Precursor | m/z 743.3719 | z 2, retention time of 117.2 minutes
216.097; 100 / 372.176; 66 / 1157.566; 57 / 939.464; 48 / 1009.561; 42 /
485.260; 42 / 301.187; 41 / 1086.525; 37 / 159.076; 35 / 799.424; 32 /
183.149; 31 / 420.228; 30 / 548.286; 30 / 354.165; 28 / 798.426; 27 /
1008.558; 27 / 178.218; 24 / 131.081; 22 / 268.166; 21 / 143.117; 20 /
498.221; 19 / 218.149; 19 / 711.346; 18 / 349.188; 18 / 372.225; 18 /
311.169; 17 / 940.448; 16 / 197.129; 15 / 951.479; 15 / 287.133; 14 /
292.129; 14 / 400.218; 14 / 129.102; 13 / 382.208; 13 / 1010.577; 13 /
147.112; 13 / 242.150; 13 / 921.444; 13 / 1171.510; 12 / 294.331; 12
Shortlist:
  SAGLAFS[+27.9949]LYQAMAK (0.90)
Elemental formula: C67H104N16O20S
Theoretical neutral mass: 1484.7334 Da
Intensity explained: 51%
Backbone bonds with an ion: 11 of 13
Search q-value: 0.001
Protein's organism: Homo sapiens
Peak assignments: y1-H2O (129.10) | a2 (131.08) | y1 (147.11) | b2 (159.08) | b3 (216.10) | y2 (218.15) | AGL internal (242.15) | YQ internal (292.13) | b4-H2O (311.17) | y3 (349.19) | a5 (372.23) | b5-H2O (382.21) | b5 (400.22) | y4 (420.23) | y5 (548.29) | y6 (711.35) | y8-H2O (921.44) | y8 (939.46) | y9 (1086.53) | y10 (1157.57)

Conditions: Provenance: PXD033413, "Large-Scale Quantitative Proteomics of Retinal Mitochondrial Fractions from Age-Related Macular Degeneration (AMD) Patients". The sample is from Homo sapiens. Sample conditions: material: retinal pigment epithelium, organelle-enriched fraction; clinical group: no AMD (Minnesota Grading System stage 1). The enzyme used for digestion was trypsin. Note that the instrument was Orbitrap Fusion Lumos.